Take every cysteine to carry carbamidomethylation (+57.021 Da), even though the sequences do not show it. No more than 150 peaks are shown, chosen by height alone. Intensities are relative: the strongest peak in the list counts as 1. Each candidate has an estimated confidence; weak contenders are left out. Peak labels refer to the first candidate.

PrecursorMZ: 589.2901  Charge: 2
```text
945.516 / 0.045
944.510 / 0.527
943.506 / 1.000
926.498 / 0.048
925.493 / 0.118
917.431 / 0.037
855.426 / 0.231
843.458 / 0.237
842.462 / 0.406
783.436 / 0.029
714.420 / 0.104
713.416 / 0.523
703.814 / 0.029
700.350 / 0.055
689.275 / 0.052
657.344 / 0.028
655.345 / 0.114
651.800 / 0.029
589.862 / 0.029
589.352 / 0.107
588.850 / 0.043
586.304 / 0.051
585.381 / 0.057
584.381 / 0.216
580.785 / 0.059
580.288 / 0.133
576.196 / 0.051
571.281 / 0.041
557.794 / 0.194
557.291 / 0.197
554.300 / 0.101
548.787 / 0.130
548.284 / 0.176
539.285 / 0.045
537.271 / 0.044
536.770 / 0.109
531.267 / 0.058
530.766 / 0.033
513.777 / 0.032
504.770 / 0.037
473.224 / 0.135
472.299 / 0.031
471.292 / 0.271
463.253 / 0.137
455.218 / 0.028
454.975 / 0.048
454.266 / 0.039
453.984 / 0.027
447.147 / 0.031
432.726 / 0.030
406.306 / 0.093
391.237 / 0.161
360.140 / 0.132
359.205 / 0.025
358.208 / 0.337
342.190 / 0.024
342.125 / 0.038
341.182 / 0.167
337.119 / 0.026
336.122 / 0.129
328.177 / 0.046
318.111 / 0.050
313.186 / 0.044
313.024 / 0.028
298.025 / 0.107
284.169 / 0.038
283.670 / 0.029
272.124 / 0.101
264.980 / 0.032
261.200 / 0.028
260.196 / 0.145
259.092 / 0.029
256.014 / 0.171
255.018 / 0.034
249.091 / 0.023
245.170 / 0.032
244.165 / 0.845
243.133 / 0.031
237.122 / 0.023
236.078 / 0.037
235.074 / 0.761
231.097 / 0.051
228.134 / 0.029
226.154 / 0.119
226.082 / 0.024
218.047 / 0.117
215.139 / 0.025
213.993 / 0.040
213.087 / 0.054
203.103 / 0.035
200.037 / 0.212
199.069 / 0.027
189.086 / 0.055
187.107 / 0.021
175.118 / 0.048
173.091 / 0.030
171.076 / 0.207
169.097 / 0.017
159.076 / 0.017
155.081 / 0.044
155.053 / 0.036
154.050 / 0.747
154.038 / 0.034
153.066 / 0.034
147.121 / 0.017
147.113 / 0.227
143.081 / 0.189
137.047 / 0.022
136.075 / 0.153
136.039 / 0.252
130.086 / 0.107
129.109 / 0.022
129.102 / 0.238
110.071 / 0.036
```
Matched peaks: y1-H2O (129.10), y1-NH3 (130.09), y1 (147.11), b2-CH4SO (171.08), int. TE-CO (203.10), int. TE-H2O (213.09), int. EI-CO (215.14), y2-H2O (226.15), int. LN (228.13), int. TE (231.10), b2 (235.07), b2 iso1 (236.08), int. EI (243.13), y2 (244.17), y2 iso1 (245.17), int. M[+15.9949]T (249.09), int. EE (259.09), b3-CH4SO (272.12), b3-H2O (318.11), b3 (336.12), y3-NH3 (341.18), y3 (358.21), int. TEE (360.14), y4-NH3 (454.27), y8-H2O++ (463.25), y4 (471.29), y4 iso1 (472.30), int. TEEI (473.22), y9-H2O++ (536.77), y9-H2O++ iso1 (537.27), p-CH4SO++ (557.29), p-CH4SO++ iso1 (557.79), b5-H2O (576.20), p-H2O++ (580.29), p-H2O++ iso1 (580.79), y5 (584.38), y5 iso1 (585.38), b6-H2O (689.28), y6 (713.42), y6 iso1 (714.42), y7 (842.46), y7 iso1 (843.46), y8-H2O (925.49), y8-H2O iso1 (926.50), y8 (943.51), y8 iso1 (944.51), y8 iso2 (945.52)
Best match: SM[+15.9949]TEEILNPK 99%
Mods: oxidation on M2 | Formula: C49H84N12O19S | Precursor mass error: -3.4 ppm | Matched intensity: 64% | Cleavages seen: 8 of 9 | Source protein: Ephexin-1 (NGEF, Q8N5V2) | Species: Homo sapiens | Observed mass: 1176.566 Da | Order not fixed by the main ion series: S1-M2

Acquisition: Sample species: Homo sapiens. MS/MS fragmentation: HCD.